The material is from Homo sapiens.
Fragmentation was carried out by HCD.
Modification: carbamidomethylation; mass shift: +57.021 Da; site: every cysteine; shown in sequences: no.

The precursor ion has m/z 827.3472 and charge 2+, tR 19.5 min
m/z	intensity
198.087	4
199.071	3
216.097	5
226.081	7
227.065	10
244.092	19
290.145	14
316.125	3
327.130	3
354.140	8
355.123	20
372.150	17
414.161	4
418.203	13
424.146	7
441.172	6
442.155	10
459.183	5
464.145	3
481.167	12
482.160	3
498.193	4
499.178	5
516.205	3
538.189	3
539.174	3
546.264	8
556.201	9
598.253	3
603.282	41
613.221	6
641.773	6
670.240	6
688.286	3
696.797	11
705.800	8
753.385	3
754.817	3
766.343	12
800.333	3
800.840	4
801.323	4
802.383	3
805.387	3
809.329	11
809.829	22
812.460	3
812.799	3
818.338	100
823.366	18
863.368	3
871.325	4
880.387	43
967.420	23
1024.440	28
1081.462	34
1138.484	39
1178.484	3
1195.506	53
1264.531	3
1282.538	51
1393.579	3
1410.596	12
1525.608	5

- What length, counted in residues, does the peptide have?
  17 residues long.

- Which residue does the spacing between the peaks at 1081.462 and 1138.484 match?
  Subtraction gives 57.022, which matches the residue mass of glycine (G) (57.021).

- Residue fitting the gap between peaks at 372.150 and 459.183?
  Difference 87.033, in line with serine (S) (residue mass 87.032).

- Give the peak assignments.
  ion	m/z
a2	216.097
b2-H2O	226.081
b2-NH3	227.065
b2	244.092
y2	290.145
b3-H2O	354.140
b3-NH3	355.123
b3	372.150
y3	418.203
b4-H2O	441.172
b4-NH3	442.155
b4	459.183
b5-H2O	498.193
b5-NH3	499.178
b5	516.205
y4	546.264
b6-NH3	556.201
y13²⁺	598.253
y5	603.282
b7-NH3	613.221
y14²⁺	641.773
b8-NH3	670.240
y15-H2O²⁺	696.797
y15²⁺	705.800
y6	766.343
prec-H2O²⁺	818.338
y7	823.366
y8-NH3	863.368
y8	880.387
y9	967.420
y10	1024.440
y11	1081.462
y12	1138.484
y13-NH3	1178.484
y13	1195.506
y14-H2O	1264.531
y14	1282.538
y15-NH3	1393.579
y15	1410.596

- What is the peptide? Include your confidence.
  QDQSGGGGSGGYGQQDR
Match probability: 99%

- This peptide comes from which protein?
  RNA-binding protein FUS (FUS, P35637), residues 197 to 213.

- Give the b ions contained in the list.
  b2, b3, b4 and b5.

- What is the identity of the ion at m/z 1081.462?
  The m/z 1081.462 peak is y11, meaning the last 11 residues (GGSGGYGQQDR), charge 1+.